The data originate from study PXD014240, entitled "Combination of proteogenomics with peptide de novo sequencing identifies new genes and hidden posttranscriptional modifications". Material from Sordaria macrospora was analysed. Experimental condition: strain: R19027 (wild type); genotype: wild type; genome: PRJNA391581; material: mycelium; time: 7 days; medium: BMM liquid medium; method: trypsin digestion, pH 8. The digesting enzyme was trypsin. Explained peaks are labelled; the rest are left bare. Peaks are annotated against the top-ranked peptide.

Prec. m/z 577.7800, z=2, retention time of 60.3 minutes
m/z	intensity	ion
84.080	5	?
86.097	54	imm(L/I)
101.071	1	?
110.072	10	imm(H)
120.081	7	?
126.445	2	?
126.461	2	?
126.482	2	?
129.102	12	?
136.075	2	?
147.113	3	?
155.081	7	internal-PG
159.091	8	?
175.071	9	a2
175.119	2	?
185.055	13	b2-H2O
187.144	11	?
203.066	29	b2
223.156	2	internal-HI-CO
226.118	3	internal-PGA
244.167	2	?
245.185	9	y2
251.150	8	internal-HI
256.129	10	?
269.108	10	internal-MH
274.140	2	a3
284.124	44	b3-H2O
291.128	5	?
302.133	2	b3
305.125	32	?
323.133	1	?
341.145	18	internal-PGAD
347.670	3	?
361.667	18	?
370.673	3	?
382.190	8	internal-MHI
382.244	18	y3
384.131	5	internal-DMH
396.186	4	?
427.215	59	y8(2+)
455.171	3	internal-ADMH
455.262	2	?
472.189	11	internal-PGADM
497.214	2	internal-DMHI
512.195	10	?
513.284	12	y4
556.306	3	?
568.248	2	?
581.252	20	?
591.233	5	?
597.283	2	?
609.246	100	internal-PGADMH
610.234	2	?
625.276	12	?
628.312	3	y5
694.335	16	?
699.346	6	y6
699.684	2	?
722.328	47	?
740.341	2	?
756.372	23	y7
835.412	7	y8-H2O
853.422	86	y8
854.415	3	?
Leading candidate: DSVPGADMHIL - 99%
Modifications: none | Formula: C49H79N13O17S | Theoretical neutral mass: 1153.5438 Da | Intensity explained: 68% | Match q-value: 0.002 | From protein: Leukotriene A-4 hydrolase homolog (SMACR_09169, A0A8S9A0X3) | Location: 910-920 | Species: Sordaria macrospora | Order not shown by the fragments: D1-S2